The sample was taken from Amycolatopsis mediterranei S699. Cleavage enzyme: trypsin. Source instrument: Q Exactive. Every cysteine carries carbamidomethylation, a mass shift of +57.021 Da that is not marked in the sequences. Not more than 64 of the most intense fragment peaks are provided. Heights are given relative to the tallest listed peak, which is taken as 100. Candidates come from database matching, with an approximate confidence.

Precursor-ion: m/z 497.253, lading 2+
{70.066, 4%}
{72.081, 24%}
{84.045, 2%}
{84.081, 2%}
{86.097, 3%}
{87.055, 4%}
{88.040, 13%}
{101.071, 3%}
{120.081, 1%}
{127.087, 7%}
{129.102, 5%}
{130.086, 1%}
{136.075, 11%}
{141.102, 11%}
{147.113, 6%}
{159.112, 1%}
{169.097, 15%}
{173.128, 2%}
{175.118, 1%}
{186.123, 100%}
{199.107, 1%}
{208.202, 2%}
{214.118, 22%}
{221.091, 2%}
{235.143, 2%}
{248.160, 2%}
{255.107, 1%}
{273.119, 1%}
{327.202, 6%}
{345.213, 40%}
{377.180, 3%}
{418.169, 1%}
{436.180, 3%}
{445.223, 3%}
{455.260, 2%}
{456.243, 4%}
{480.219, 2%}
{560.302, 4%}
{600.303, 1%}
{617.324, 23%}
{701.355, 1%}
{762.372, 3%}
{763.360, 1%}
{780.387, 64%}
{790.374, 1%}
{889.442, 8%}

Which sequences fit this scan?
NVYGSQPTK
Assignment confidence: 99%

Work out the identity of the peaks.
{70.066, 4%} [imm. P]
{72.081, 24%} [imm. V]
{84.045, 2%} [imm. Q-17]
{84.081, 2%} [imm. K-17]
{86.097, 3%} [n/a]
{87.055, 4%} [a1]
{88.040, 13%} [n/a]
{101.071, 3%} [imm. Q]
{120.081, 1%} [n/a]
{127.087, 7%} [n/a]
{129.102, 5%} [y1-18]
{130.086, 1%} [y1-17]
{136.075, 11%} [imm. Y]
{141.102, 11%} [n/a]
{147.113, 6%} [y1]
{159.112, 1%} [n/a]
{169.097, 15%} [n/a]
{173.128, 2%} [n/a]
{175.118, 1%} [n/a]
{186.123, 100%} [a2]
{199.107, 1%} [int PT]
{208.202, 2%} [n/a]
{214.118, 22%} [b2]
{221.091, 2%} [int YG]
{235.143, 2%} [n/a]
{248.160, 2%} [y2]
{255.107, 1%} [int GSQ-18]
{273.119, 1%} [int GSQ]
{327.202, 6%} [y3-18]
{345.213, 40%} [y3]
{377.180, 3%} [b3]
{418.169, 1%} [n/a]
{436.180, 3%} [int YGSQ]
{445.223, 3%} [n/a]
{455.260, 2%} [y4-18]
{456.243, 4%} [y4-17]
{480.219, 2%} [n/a]
{560.302, 4%} [y5]
{600.303, 1%} [y6-17]
{617.324, 23%} [y6]
{701.355, 1%} [n/a]
{762.372, 3%} [y7-18]
{763.360, 1%} [y7-17]
{780.387, 64%} [y7]
{790.374, 1%} [n/a]
{889.442, 8%} [n/a]

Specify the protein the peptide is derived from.
YncI copper-binding domain-containing protein (RAM_00475, A0A9R0NQ68), residues 34 to 42.

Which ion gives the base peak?
That peak, m/z 186.123, is a2: the first 2 residues (NV), charge 1+, minus CO.

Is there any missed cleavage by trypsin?
None present.